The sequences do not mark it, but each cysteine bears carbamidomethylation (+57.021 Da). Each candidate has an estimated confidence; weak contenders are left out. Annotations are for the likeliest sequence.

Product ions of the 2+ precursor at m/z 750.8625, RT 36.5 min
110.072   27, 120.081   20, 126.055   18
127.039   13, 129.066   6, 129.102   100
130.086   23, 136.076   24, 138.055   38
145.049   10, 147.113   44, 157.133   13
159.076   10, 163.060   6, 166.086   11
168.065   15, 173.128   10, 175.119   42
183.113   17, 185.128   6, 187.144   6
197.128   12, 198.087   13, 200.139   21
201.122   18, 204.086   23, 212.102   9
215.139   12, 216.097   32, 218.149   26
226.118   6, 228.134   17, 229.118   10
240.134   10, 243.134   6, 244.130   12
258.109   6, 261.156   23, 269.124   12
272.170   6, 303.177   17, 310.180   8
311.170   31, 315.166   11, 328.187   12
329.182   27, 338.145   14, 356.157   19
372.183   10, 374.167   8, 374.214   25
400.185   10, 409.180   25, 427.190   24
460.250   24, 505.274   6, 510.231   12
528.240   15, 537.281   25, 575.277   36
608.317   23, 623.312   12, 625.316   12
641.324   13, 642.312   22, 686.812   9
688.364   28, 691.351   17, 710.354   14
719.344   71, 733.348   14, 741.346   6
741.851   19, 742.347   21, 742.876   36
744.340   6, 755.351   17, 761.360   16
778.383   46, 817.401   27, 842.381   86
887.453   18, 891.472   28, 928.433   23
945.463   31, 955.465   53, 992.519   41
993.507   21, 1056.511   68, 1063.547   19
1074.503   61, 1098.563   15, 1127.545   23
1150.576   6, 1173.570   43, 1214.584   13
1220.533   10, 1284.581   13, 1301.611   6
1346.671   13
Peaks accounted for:
| m/z | ion |
|---|---|
| 175.12 | y1 |
| 303.18 | y3 |
| 374.21 | y4 |
| 537.28 | y5 |
| 608.32 | y6 |
| 755.35 | y7 |
| 842.38 | y8 |
| 955.47 | y9 |
| 1056.51 | y10 |
| 1127.55 | y11 |
| 1214.58 | y12 |
| 129.07 | b2 |
| 374.17 | b5 |
| 691.35 | y7-CH4SO |
| 778.38 | y8-CH4SO |
| 891.47 | y9-CH4SO |
| 992.52 | y10-CH4SO |
| 1063.55 | y11-CH4SO |
| 1150.58 | y12-CH4SO |
| 212.10 | b3-H2O |
| 269.12 | b4-H2O |
| 356.16 | b5-H2O |
| 427.19 | b6-H2O |
| 528.24 | b7-H2O |
| 641.32 | b8-H2O |
| 741.85 | p-H2O++ |
| 742.35 | p-NH3++ |
| 198.09 | internal-GTG-H2O |
| 216.10 | internal-GTG |
| 136.08 | imm(Y) |
Sequence: AGTGSATLSM(+15.99)AYAGAR (near certain)
Mods: oxidation on M10
Elemental formula: C61H101N19O23S
Theoretical neutral mass: 1499.7038 Da
Explained intensity: 36%
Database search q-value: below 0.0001
From protein: Malate dehydrogenase (A0A7M7Q803)
Location: 245-260
Protein's organism: Nasonia vitripennis
Observed mass: 1499.710 Da
Order not fixed by the main ion series: A1-G2, T3-G4, G14-A15
Probably mixed in: ISQVEQEIDAQNK, 2+, precursor 751.38. Ions: y1 147.11, b2 201.12, y2 261.16, b3 329.18, y4 460.25, y5 575.28, y6 688.36, y7 817.40, y8 945.46, y9 1074.50, y10 1173.57

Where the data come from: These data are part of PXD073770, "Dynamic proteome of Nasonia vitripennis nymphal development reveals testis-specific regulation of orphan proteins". The sample was taken from Nasonia vitripennis. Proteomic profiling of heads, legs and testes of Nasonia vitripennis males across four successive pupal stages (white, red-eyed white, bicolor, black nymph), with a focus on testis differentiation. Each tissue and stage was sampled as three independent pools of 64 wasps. Proteins were cut into peptides with trypsin. Data were collected on Q Exactive HF.